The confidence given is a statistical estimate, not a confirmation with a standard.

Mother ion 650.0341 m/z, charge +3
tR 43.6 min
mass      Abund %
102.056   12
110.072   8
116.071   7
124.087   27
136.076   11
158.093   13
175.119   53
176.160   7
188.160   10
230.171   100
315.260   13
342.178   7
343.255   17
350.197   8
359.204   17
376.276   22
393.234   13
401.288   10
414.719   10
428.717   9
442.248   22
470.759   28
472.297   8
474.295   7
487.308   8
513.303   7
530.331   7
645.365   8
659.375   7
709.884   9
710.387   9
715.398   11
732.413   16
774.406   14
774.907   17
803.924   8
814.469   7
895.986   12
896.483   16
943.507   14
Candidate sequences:
#1 [TMT6plex]-IMAEK[TMT6plex]EEEELLR, 99%
Calculated monoisotopic mass: 1947.0753 Da
Explained intensity: 50%
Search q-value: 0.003
From protein: Titin (Ttn, A2ASS6)
Organism: Mus musculus
Precursor neutral mass: 1947.080 Da
Peaks accounted for:
| m/z | ion |
|---|---|
| 230.17 | cleaved tag |
| 175.12 | y1+ |
| 774.91 | b9++ isotope |
| 343.26 | b1+ |
| 774.41 | b9++ |
| 158.09 | y1-NH3+ |
| 315.26 | a1+ |
| 102.06 | E immonium |
| 401.29 | y3+ |
| 710.39 | b8++ isotope |
| 709.88 | b8++ |
| 645.37 | b7++ |
| 530.33 | y4+ |
| 513.30 | y4-NH3+ |
| 474.30 | b2+ |
| 659.38 | y5+ |

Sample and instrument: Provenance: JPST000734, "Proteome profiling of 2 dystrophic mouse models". The sample was prepared from Mus musculus. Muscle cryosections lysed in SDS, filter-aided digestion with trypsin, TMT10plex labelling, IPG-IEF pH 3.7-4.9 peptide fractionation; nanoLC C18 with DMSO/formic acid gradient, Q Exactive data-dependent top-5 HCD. Experimental condition: strain: C57BL/6 background; material: tibialis anterior muscle; health: mixed: healthy and Duchenne muscular dystrophy models; time: 16 weeks of age; multiplexed genotypes: wild type, mdx, mdx52 (3 mice each); fraction: IEF fraction 43. Proteins were subjected to digestion with trypsin. Fragmentation was carried out by HCD, with Q Exactive as the instrument.